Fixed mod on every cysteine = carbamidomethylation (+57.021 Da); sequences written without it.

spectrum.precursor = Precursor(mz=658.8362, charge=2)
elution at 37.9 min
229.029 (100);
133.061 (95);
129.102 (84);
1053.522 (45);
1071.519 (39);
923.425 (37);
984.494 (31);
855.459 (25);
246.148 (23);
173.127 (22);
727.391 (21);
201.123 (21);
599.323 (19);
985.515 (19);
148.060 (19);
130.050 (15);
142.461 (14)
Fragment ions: y1 (133.061); b9-H2O (1053.522); b9 (1071.519); b8 (984.494); b7 (855.459); y2 (246.148); internal SL-CO (173.127); b6 (727.391); internal SL (201.123)
First choice: KIIEDQQESLN (99%)
Modifications: none
Theoretical neutral mass: 1315.6620 Da
Precursor mass error: -3.1 ppm
Bonds covered: 5 of 10
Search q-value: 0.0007
From protein: Lupus La protein (SSB, P05455)
Protein's organism: Homo sapiens
Precursor neutral mass: 1315.658 Da
Order not fixed by the main ion series: K1-Q6

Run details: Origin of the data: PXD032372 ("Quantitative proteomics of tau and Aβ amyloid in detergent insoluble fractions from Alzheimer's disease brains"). Sample species: Homo sapiens. Sample conditions: material: frontal cortex; clinical group: Alzheimer's disease. The proteins had been digested by Lys-N. Measured on Orbitrap Eclipse (HCD).